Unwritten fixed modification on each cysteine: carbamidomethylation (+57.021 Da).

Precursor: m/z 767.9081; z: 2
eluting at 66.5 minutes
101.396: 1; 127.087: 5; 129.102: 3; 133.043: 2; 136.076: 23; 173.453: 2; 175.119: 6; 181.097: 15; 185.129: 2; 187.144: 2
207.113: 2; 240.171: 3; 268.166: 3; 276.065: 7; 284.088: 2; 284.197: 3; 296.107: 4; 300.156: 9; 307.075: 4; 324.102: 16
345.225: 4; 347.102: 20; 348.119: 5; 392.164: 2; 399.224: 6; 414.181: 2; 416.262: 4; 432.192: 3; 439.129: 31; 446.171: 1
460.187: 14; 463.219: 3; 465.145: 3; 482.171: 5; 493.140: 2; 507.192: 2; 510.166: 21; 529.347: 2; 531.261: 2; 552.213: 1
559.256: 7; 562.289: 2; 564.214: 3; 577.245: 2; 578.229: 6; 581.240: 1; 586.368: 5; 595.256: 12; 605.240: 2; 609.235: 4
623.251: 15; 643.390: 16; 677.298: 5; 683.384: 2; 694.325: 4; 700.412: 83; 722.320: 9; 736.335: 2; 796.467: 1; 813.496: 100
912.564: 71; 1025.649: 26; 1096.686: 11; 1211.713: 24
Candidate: YCDALVIGGGLAGLR
Estimated probability: 99%
Modifications: only the fixed ones
Elemental formula: C67H111N19O20S
Error: +2.8 ppm
Intensity explained: 85%
From protein: Fumarate reductase flavoprotein subunit (frdA, A0AA86AJI6)
Organism: Sulfurospirillum multivorans
Measured neutral mass: 1533.802 Da
Residues whose order the peaks leave open: Y1-C2, G13-L14
Peak assignments:
* 175.12 = y(1)
* 345.23 = y(3)
* 416.26 = y(4)
* 529.35 = y(5)
* 586.37 = y(6)
* 643.39 = y(7)
* 700.41 = y(8)
* 813.50 = y(9)
* 912.56 = y(10)
* 1025.65 = y(11)
* 1096.69 = y(12)
* 1211.71 = y(13)
* 324.10 = b(2)
* 439.13 = b(3)
* 510.17 = b(4)
* 623.25 = b(5)
* 722.32 = b(6)
* 683.38 = y(8)-NH3
* 796.47 = y(9)-NH3
* 605.24 = b(5)-H2O
* 296.11 = a(2)
* 482.17 = a(4)
* 595.26 = a(5)
* 694.33 = a(6)
* 185.13 = int AL
* 276.07 = int CD
* 284.20 = int ALV
* 300.16 = int DAL
* 347.10 = int CDA
* 399.22 = int DALV
* 460.19 = int CDAL
* 133.04 = Imm-C(cam)
* 136.08 = Imm-Y

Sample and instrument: Organisms in this study: Sulfurospirillum multivorans and Sulfurospirillum cavolei NBRC 109482. Sample conditions: material: cells; extract: crude extract, short SDS gel cleanup. Digestion was done with trypsin. MS2 spectra: HCD, acquired on Orbitrap Fusion.